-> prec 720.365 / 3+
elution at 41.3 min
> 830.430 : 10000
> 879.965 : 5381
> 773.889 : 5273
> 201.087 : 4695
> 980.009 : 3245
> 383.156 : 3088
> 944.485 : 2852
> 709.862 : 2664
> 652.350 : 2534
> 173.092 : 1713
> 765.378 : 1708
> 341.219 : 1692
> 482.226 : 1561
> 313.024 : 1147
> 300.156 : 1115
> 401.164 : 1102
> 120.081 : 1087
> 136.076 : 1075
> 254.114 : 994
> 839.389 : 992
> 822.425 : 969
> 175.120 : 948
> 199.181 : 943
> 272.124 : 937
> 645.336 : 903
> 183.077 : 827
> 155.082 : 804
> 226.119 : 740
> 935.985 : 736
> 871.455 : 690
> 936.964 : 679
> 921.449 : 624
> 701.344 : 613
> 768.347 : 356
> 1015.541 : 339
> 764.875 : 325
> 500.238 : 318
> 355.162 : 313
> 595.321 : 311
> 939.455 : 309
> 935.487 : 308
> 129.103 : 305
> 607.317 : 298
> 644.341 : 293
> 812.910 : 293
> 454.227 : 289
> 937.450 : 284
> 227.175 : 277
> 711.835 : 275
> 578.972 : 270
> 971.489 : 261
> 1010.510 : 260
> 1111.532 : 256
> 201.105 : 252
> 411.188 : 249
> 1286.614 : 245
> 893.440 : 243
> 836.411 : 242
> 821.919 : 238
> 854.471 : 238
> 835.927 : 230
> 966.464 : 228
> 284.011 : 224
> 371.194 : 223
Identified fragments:
  595.321 y9++
  652.350 y10++ +N
  709.862 y11++ +N[+0.9840]
  773.889 y12++ +Q
  830.430 y13++ +L
  879.965 y14++ +V
  944.485 y15++ +E
  980.009 y16++ +A
  1015.541 y17++ +A
  201.087 b2+ +EA
  272.124 b3+ +A
  401.164 b4+ +E
  500.238 b5+ +V
  836.411 b14++
  701.344 y11-NH3++
  764.875 y12-H2O++
  765.378 y12-NH3++
  821.919 y13-NH3++
  871.455 y14-NH3++
  935.487 y15-H2O++
  935.985 y15-NH3++
  971.489 y16-NH3++
  183.077 b2-H2O+
  254.114 b3-H2O+
  383.156 b4-H2O+
  482.226 b5-H2O+
  839.389 b8-NH3+
  173.092 a2+
  300.156 AEV internal
  341.219 VLQ internal
  371.194 AAEV internal
  120.081 F immonium
Assignment: EAAEVLQN[+0.9840]NRRLFEQNVQ - moderate; else EAAEVLQNN[+0.9840]RRLFEQNVQ - very low; else EAAEVLQNNRRLFEQNVQ[+0.9840] - very low
The site of the modification is ambiguous.
Organism: Homo sapiens
Precursor neutral mass: 2158.073 Da

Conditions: Sample organism: Homo sapiens. How were the ions fragmented? By HCD.